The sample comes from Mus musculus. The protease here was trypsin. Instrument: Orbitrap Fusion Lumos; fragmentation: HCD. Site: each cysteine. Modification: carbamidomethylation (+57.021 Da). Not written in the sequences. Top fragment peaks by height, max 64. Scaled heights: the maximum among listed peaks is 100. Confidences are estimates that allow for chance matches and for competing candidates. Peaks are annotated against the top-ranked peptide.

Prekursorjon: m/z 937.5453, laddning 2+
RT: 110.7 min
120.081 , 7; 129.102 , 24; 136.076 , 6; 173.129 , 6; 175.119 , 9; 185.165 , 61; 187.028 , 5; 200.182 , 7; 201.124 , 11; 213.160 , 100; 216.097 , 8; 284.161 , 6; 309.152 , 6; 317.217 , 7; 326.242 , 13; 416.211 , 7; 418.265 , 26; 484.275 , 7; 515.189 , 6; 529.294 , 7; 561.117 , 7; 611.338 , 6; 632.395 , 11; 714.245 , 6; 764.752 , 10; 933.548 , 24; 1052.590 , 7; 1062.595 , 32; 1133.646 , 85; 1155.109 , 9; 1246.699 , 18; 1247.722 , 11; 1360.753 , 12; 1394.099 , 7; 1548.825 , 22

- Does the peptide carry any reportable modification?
  No, nothing to report.

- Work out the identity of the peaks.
  129.102 y1-H2O; 173.129 IS-CO internal; 185.165 a2; 201.124 IS internal; 213.160 b2; 216.097 TN internal; 317.217 y3; 326.242 b3; 416.211 ISTN internal; 418.265 y4; 611.338 b6-NH3; 632.395 y6; 933.548 y9; 1062.595 y10; 1133.646 y11; 1360.753 y13; 1548.825 y15

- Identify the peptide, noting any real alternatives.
  VIISTNIAETSITITGIK, confident, 99%

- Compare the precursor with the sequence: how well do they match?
  Calculated m/z: 937.5459; error: -0.6 ppm.

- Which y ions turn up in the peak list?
  y3, y4, y6, y9, y10, y11, y13 and y15.

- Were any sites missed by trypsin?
  No site was missed.

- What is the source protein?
  ATP-dependent RNA helicase DHX33 (Dhx33, Q80VY9), residues 341 to 358.